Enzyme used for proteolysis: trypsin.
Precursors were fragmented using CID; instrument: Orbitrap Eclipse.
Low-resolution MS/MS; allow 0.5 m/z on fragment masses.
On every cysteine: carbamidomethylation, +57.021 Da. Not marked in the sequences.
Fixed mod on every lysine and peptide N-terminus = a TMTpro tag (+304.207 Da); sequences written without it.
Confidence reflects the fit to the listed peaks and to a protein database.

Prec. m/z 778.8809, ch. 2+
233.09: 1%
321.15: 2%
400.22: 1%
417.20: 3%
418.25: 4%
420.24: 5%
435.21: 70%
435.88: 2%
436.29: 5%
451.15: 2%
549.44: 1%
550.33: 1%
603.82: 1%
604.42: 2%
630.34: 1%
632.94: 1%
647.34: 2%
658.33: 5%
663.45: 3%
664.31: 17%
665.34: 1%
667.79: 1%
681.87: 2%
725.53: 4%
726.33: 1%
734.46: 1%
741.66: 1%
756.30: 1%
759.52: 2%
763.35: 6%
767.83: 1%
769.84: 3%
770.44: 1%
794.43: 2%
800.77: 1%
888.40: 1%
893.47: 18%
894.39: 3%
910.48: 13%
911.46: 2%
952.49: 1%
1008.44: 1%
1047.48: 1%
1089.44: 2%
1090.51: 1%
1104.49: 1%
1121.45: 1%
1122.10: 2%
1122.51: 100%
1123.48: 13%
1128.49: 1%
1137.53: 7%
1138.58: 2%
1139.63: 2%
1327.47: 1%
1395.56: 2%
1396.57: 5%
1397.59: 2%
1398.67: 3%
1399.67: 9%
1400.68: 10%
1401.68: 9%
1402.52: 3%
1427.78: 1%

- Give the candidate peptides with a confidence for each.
  - DEDVFPDPYR - near certain

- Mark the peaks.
  417.20 y3-H2O | 418.25 y3-NH3 | 420.24 b1 | 435.21 y3 | 647.34 y5 | 664.31 b3 | 665.34 b3 iso1 | 763.35 b4 | 769.84 precursor-H2O++ | 893.47 y7 | 894.39 y7 iso1 | 910.48 b5 | 911.46 b5 iso1 | 1122.51 b7 | 1123.48 b7 iso1 | 1137.53 y9 | 1138.58 y9 iso1